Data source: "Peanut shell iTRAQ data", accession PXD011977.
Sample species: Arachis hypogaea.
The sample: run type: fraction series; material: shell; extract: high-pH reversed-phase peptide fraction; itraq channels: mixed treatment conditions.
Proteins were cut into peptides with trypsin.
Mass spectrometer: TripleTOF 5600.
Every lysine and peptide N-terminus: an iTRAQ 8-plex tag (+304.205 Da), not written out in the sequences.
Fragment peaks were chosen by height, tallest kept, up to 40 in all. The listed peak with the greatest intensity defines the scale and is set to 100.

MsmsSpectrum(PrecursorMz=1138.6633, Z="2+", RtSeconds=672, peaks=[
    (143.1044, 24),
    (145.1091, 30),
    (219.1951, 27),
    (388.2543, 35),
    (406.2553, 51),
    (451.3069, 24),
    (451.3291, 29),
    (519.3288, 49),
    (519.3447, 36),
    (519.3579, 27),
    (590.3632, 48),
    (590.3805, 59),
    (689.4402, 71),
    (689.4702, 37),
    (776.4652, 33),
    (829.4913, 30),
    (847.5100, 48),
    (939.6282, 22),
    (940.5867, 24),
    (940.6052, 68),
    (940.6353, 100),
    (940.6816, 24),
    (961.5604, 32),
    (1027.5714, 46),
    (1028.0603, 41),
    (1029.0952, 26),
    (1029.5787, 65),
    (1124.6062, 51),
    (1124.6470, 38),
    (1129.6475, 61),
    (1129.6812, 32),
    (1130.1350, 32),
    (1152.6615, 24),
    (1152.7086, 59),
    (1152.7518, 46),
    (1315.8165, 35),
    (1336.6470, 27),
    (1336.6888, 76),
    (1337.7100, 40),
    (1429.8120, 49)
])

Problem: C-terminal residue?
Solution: Lysine, written K.

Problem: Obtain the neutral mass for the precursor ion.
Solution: Neutral mass: 2275.312 Da; formula: (m/z − 1.00728) × 2.

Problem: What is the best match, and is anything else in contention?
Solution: TLAVSANYPDGKK - near certain

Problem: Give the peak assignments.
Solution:
* 406.26 = b1
* 451.31 = y1
* 519.34 = b2
* 590.38 = b3
* 689.44 = b4
* 776.47 = b5
* 829.49 = b6-H2O
* 847.51 = b6
* 940.64 = y3
* 961.56 = b7
* 1124.61 = b8
* 1129.68 = parent-H2O 2+
* 1130.14 = parent-NH3 2+
* 1152.71 = y5
* 1336.69 = b10
* 1429.81 = y7

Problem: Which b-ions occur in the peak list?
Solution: b1, b2, b3, b4, b5, b6, b7, b8 and b10.

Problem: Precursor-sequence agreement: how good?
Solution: Expected m/z 1138.6725; deviation -8.1 ppm.